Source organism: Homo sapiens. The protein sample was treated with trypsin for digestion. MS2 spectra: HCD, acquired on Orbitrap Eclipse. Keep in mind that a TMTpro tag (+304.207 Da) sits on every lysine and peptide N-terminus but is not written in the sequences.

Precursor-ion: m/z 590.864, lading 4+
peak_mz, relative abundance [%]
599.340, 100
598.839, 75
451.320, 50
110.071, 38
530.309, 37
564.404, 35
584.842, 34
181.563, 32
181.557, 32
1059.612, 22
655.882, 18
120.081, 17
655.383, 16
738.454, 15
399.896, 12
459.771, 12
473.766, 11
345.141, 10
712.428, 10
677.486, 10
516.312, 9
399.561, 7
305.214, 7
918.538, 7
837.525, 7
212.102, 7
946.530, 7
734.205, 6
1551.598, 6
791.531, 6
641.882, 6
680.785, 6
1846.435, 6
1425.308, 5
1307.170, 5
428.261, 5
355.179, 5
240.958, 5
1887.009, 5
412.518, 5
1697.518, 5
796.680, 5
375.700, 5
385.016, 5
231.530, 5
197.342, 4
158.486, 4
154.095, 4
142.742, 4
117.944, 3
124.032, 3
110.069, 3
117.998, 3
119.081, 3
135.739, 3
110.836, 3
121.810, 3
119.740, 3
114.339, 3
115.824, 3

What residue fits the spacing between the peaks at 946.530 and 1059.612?
A gap of 113.082 fits leucine or isoleucine (L/I), residue mass 113.084.

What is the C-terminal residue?
Lysine, K.

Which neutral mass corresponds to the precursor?
2359.427 Da, the result of (m/z minus 1.00728) times 4.

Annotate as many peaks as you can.
451.320	y1 +K
564.404	y2 +I
677.486	y3 +L
791.531	y4 +N
946.530	b5
473.766	b5(2+)
1059.612	b6 +L
530.309	b6(2+)
598.839	b7(2+) +H
399.561	b7(3+)
655.383	b8(2+) +I
918.538	a5
110.071	H immonium
120.081	F immonium
305.214	tag ion
599.340	b7(2+) isotope
655.882	b8(2+) isotope

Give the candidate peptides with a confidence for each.
ERDQLLHILFNLIK 99%

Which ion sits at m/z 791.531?
m/z 791.531 is assigned as y4, that is, the last 4 residues (NLIK), charge 1+.

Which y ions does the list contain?
y1, y2, y3 and y4.

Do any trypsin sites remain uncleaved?
Missed sites: 1, after R2.

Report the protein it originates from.
RAB11-binding protein RELCH (RELCH, Q9P260), residues 558 to 571.